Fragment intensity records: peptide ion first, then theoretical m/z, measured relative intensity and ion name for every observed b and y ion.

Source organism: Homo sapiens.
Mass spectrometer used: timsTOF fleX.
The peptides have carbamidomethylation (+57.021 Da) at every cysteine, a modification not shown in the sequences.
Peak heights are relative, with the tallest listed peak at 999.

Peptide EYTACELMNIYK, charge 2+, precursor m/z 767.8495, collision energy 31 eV
[293.113, 999] b2
[310.176, 766] y2
[394.161, 344] b3
[423.260, 644] y3
[465.198, 921] b4
[537.303, 488] y4
[668.344, 577] y5
[754.271, 211] b6
[781.428, 599] y6
[867.355, 289] b7
[910.470, 666] y7
[998.396, 621] b8
[1070.501, 488] y8
[1141.538, 855] y9
[1225.523, 677] b10
[1242.586, 466] y10
[1388.586, 522] b11

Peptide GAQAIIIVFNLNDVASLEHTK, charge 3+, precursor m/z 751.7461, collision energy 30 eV
[257.124, 637] b3
[328.162, 472] b4
[441.246, 294] b5
[514.262, 520] y4
[554.330, 568] b6
[557.280, 329] y10++
[613.822, 280] y11++
[667.414, 390] b7
[670.844, 370] y12++
[714.378, 253] y6
[744.378, 547] y13++
[766.482, 356] b8
[785.415, 520] y7
[793.912, 609] y14++
[850.454, 999] y15++
[884.484, 390] y8
[906.996, 691] y16++
[963.538, 698] y17++
[999.057, 500] y18++
[999.511, 287] y9
[1113.553, 294] y10
[1487.749, 301] y13

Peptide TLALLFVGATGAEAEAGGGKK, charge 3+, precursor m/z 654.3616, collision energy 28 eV
[215.139, 385] b2
[286.176, 645] b3
[399.260, 897] b4
[512.344, 850] b5
[517.309, 425] y6
[538.273, 841] y12++
[602.302, 873] y14++
[646.352, 433] y7
[651.836, 669] y15++
[659.413, 150] b6
[717.389, 409] y8
[725.370, 645] y16++
[758.481, 629] b7
[781.912, 378] y17++
[838.454, 645] y18++
[846.432, 393] y9
[873.973, 999] y19++
[917.469, 425] y10
[974.490, 220] y11
[987.587, 440] b10
[1203.596, 393] y14

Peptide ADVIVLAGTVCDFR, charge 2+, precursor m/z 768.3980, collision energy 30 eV
[286.140, 999] b3
[399.224, 463] b4
[437.214, 353] y3
[498.292, 962] b5
[597.245, 330] y4
[611.376, 294] b6
[682.413, 845] b7
[696.313, 492] y5
[739.435, 81] b8
[797.361, 580] y6
[840.483, 294] b9
[854.383, 433] y7
[925.420, 536] y8
[1038.504, 735] y9
[1099.582, 367] b11
[1137.572, 330] y10

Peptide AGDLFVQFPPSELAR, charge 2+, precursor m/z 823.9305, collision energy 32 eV
[357.177, 984] b4
[504.245, 521] b5
[731.372, 984] b7
[769.420, 999] y7
[878.441, 275] b8
[916.489, 391] y8
[1044.547, 666] y9

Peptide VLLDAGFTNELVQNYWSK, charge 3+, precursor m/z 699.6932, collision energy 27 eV
[420.224, 250] y3
[697.330, 500] y5
[764.875, 741] y12++
[817.445, 371] b8
[825.389, 235] y6
[924.457, 999] y7
[931.488, 394] b9
[942.960, 681] y16++
[999.502, 598] y17++
[1037.542, 515] y8
[1060.531, 409] b10
[1173.615, 333] b11
[1272.683, 484] b12